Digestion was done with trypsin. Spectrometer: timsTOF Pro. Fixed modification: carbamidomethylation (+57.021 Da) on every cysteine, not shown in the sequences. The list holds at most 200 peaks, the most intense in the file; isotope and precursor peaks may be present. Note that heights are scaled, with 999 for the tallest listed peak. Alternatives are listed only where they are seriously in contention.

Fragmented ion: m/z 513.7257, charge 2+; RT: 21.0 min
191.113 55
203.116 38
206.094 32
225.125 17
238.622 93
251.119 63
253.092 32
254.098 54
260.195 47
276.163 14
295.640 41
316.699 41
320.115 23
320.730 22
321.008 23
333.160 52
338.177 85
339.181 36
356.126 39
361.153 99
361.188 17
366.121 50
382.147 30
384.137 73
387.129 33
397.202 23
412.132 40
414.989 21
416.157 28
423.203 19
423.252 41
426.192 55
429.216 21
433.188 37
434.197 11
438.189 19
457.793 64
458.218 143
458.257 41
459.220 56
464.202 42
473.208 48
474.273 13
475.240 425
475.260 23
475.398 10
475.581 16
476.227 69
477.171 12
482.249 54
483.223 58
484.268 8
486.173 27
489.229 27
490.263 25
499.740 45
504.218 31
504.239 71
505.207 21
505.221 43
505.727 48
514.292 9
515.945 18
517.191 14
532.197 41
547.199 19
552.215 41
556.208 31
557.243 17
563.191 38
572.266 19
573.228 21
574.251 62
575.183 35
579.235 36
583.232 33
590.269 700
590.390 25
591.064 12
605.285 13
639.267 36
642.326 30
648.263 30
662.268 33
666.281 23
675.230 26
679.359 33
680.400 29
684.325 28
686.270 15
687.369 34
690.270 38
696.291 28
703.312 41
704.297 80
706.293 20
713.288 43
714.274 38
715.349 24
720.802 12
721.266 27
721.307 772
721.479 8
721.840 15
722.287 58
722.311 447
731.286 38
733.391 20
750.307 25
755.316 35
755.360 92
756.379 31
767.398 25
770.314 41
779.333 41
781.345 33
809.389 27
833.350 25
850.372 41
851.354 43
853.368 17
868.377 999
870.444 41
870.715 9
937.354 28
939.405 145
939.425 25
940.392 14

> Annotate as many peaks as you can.
DH internal 253.092 | y4^2+ 295.640 | y2 338.177 | y2 M+1 339.181 | y5^2+ 361.153 | DHY internal 416.157 | y3-NH3 458.218 | y3-NH3 M+1 459.220 | y3 475.240 | precursor-NH3^2+ 505.207 | MDHY internal 547.199 | b5 552.215 | y4-H2O 572.266 | y4 590.269 | y5 721.307 | y6-H2O 850.372 | y6-NH3 851.354 | y6 868.377 | y7 939.405

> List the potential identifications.
SAFMDHYR
Est. probability: 0.99

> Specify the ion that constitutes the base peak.
At m/z 868.377 the ion is y6, which denotes the last 6 residues (FMDHYR), charge 1+.

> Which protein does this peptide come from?
Type IV secretory pathway, VirB6 channel protein (CCNA_02502, A0A0H3CAU1), residues 372 to 379.

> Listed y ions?
y2, y3, y4, y5, y6 and y7.

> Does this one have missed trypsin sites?
No site was missed.